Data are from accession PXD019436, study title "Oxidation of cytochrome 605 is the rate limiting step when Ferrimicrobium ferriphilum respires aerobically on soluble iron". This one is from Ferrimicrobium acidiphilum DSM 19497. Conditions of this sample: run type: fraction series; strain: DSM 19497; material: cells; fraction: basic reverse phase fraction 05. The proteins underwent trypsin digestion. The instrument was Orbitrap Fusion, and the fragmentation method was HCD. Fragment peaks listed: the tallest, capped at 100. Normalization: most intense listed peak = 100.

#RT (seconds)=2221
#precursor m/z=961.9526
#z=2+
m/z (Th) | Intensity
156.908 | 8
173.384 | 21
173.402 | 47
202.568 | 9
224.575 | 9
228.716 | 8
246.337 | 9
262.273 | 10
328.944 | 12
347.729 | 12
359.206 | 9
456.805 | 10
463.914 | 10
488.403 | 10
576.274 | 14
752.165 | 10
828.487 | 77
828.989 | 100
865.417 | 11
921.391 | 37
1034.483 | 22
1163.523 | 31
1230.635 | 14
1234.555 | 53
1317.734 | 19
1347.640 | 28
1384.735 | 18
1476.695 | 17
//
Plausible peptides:
* AVEFEIAELDSSGSEPSR, 0.90
PTMs: none; Chemical formula: C81H127N21O33; Calculated mass: 1921.8905 Da; Error: +0.1 ppm; Matched intensity: 33%; Bond coverage: 7 of 17; Protein match: Uncharacterized protein (FEAC_21220, A0A0D8FS95); Residues: 67-84; Residues whose order the peaks leave open: A1-F4, D10-E15, P16-R18
Marked peaks:
ion	m/z
y3	359.206
b5	576.274
y9	921.391
y10	1034.483
y11	1163.523
y12	1234.555
y13	1347.640
y14	1476.695